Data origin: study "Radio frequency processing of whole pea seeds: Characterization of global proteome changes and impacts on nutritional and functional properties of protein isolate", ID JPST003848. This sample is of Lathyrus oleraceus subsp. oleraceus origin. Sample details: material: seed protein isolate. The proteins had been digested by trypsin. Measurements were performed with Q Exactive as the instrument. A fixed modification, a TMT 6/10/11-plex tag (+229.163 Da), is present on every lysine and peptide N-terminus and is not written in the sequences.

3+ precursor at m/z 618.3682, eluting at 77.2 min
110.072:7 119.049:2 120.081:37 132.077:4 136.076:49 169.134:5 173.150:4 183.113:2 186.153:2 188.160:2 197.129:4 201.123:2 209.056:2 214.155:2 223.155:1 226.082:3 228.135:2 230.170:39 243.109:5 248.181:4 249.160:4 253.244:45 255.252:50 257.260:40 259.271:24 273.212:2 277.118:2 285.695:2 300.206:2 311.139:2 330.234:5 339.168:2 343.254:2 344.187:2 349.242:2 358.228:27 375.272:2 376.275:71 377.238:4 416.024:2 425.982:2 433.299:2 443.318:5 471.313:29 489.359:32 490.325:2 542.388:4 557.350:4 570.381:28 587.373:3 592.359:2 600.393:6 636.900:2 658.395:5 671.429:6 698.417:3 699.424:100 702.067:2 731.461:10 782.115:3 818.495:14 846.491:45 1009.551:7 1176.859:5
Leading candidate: QLVEFYLNQIK
Estimated confidence: 99%
Close rivals: none
Modified residues: only the fixed ones
Chemical formula: C82[13C]8H143N17[15N]2O22
Calculated mass: 1852.0864 Da
Source protein: Amidase domain-containing protein (KIW84_071938, A0A9D4VKD1)
Location: 63-73
Taxon: Pisum sativum
Measured neutral mass: 1852.083 Da
Peak identities: 376.275 [y1] | 489.359 [y2] | 731.461 [y4] | 358.228 [b1] | 471.313 [b2] | 570.381 [b3] | 699.424 [b4] | 846.491 [b5] | 1009.551 [b6] | 600.393 [y3-NH3] | 330.234 [a1] | 443.318 [a2] | 542.388 [a3] | 671.429 [a4] | 818.495 [a5] | 228.135 [int. LN] | 243.109 [int. NQ] | 277.118 [int. EF] | 311.139 [int. FY] | 120.081 [immonium F] | 136.076 [immonium Y] | 230.170 [tag ion]